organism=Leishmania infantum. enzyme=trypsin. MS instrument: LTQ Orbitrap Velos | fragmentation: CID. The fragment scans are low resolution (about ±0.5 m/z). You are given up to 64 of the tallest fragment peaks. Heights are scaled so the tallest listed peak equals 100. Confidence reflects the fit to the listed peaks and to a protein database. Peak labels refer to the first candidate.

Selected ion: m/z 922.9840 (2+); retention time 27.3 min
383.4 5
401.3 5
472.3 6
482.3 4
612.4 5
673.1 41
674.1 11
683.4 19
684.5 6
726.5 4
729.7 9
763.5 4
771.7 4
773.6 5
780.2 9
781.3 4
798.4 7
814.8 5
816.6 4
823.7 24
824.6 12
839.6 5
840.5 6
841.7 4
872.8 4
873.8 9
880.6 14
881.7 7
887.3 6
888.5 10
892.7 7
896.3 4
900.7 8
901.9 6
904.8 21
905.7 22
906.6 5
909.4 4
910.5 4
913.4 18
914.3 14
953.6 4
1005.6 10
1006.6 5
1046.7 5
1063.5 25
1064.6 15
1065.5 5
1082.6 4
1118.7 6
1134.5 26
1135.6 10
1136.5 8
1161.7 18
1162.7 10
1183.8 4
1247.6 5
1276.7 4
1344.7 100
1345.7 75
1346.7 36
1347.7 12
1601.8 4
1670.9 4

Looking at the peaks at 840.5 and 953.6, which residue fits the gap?
Spacing 113.1 -> leucine or isoleucine (L/I), residue mass 113.1.

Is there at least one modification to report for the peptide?
The answer is no.

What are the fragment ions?
612.4 [y5], 726.5 [y6], 840.5 [y7], 953.6 [y8], 1082.6 [y9], 1183.8 [y10], 1346.7 [y11], 763.5 [b7], 1005.6 [b9], 1670.9 [b15], 482.3 [b5-NH3], 841.7 [y7 isotope], 1006.6 [b9 isotope], 1347.7 [y11 isotope]

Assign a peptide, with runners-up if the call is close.
ELANAYTELNNPIVQR
Probability: 99%